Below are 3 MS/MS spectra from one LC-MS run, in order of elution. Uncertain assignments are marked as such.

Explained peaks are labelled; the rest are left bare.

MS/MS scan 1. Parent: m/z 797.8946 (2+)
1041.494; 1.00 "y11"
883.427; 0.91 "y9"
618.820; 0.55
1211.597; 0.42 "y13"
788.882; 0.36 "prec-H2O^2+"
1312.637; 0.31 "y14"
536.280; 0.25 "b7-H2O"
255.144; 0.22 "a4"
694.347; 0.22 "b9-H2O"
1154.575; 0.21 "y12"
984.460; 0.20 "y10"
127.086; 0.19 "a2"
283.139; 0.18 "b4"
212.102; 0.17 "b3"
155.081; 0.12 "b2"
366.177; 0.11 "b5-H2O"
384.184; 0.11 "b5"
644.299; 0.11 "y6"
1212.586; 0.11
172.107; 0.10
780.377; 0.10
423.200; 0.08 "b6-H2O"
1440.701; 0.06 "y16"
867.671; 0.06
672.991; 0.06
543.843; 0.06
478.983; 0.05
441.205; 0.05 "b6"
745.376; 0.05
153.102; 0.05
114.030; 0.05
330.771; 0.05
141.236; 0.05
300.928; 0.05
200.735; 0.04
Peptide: GPGATGIGTPAAGPGEER [99%]

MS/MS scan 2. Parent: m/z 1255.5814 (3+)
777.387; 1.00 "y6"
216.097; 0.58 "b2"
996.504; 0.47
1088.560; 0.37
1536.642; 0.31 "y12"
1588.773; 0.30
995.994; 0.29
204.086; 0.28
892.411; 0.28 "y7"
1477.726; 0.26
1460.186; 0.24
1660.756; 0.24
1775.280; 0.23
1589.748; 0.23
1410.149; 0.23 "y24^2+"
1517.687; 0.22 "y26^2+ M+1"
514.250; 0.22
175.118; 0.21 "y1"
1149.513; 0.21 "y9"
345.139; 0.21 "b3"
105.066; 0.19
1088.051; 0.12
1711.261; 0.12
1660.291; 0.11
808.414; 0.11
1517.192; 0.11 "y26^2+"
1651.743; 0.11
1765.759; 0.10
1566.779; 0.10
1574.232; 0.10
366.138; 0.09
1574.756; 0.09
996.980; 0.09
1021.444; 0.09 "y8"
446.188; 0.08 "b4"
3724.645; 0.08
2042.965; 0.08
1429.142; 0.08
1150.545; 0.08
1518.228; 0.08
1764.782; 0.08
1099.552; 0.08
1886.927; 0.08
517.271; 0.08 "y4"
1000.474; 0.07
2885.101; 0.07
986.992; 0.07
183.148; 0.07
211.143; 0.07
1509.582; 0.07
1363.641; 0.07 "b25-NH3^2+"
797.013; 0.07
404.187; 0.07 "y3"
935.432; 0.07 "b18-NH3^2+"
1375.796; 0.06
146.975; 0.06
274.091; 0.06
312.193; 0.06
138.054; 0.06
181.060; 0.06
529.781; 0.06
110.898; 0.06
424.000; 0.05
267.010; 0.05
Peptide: SQETGDLDVGGLQETDKIIEVEEEQEDPYLNDR picked at isotope +1 [70%]; SQETGDLDVGGLQ[Deamidated]ETDKIIEVEEEQEDPYLNDR [20%]

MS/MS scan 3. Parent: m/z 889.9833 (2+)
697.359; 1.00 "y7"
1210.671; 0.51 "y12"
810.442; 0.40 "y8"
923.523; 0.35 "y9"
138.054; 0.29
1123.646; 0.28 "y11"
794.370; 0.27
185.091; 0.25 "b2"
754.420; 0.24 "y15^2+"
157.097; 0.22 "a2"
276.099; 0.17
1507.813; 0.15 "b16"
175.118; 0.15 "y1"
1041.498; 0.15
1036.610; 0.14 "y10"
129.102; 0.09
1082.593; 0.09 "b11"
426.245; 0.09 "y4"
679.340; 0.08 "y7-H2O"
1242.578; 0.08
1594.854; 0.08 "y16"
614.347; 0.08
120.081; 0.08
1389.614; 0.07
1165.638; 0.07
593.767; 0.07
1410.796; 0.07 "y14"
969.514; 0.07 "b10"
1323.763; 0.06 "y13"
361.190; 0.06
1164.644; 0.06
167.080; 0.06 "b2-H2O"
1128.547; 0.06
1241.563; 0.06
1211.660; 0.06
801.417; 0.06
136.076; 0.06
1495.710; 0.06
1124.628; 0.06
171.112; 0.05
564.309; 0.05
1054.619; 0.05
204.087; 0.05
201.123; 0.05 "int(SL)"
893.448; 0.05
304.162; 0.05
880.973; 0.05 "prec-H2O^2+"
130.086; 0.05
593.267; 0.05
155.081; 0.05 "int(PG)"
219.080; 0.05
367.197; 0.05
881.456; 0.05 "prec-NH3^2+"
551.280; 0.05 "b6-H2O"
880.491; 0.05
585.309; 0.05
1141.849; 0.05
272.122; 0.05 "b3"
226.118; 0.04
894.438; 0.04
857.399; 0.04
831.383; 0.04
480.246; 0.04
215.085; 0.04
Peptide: SPSPSLSSLLLPSSPGPR [99%]

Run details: Material from Homo sapiens was analysed. Conditions of this sample: fraction: 07. The peptides come from proteins digested with trypsin. How were the ions fragmented? By HCD.